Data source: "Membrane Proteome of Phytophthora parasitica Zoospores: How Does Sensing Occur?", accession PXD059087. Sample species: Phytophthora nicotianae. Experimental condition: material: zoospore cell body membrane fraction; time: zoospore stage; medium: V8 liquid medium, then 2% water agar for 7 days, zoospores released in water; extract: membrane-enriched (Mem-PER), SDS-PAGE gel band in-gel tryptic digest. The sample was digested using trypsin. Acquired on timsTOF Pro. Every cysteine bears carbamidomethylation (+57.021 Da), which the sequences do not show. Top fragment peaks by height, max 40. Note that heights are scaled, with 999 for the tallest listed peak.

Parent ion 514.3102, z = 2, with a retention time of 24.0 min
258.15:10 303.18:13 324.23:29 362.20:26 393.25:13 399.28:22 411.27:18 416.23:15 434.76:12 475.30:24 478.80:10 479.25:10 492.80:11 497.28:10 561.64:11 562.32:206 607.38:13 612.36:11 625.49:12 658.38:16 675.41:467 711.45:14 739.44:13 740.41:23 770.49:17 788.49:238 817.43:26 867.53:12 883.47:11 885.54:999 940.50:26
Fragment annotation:
362.20: y3 +TNK
562.32: y5 +SI
675.41: y6 +L
788.49: y7 +L
885.54: y8 +P
478.80: y9^2 +A
658.38: y6-17
770.49: y7-18
867.53: y8-18
434.76: y8-17^2
324.23: int(PLL)
First choice: AAPLLSITNK
Assignment confidence: 0.99
Modifications: none; Calculated monoisotopic mass: 1026.6073 Da; Precursor mass error: -1.5 ppm; Explained intensity: 87%; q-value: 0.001; Order taken from the database: S6-I7, T8-K10